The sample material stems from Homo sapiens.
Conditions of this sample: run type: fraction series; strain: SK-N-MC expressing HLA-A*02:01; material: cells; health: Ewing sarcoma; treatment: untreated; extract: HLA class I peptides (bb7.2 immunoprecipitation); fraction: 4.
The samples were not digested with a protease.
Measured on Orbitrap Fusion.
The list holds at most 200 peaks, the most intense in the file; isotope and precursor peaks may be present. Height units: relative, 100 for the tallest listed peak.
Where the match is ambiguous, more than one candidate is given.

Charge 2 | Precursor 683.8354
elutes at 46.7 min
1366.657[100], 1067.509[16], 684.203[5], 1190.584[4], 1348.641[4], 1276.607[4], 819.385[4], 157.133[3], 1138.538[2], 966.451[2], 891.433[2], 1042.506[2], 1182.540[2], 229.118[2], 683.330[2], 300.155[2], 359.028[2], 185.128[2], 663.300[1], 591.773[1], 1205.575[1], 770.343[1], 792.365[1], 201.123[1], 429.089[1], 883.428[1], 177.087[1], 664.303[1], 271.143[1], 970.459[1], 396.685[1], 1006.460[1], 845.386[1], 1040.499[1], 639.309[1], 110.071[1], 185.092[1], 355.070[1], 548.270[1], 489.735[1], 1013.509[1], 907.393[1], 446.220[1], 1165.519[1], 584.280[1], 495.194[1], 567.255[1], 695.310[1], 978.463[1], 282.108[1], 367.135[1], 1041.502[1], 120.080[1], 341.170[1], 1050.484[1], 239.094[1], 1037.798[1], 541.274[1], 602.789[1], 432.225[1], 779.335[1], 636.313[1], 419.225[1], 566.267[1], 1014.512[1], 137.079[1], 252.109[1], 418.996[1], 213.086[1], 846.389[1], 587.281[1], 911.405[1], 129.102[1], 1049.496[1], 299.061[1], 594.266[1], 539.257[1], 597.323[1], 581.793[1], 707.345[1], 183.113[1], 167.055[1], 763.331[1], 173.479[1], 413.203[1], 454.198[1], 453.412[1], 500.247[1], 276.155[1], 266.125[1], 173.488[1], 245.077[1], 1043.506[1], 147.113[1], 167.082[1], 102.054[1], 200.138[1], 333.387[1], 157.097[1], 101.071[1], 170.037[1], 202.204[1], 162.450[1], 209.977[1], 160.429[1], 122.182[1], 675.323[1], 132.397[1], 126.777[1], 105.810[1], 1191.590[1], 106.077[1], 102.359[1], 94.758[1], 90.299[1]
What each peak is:
mz,ion
177.087,y2 +SA
276.155,y3 +V
541.274,y5 +HQ
770.343,y7 +DN
883.428,y8 +L
970.459,y9 +S
1067.509,y10 +P
1182.540,y11 +D
591.773,y11 2+
185.128,b2 +AL
300.155,b3 +D
597.323,b6 +PSL
1190.584,b11
639.309,b12 2+ +S
1049.496,y10-H2O
1050.484,y10-NH3
1165.519,y11-NH3
587.281,b11-NH3 2+
157.133,a2
675.323,p-NH3 2+
1366.657,p
367.135,internal-DNH
413.203,internal-LDPS
495.194,internal-DNHQ
664.303,internal-PSLDNH
101.071,imm. Q
110.071,imm. H
1191.590,b11 isotope
Leading candidate: ALDPSLDNHQVSA (secure, 99%)
Error: +2.8 ppm; Intensity explained: 68%; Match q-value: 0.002; Source protein: Pre-mRNA-processing factor 17 (CDC40, O60508); Taxon: Homo sapiens; Order not fixed by the main ion series: A1-L2, D7-N8, H9-Q10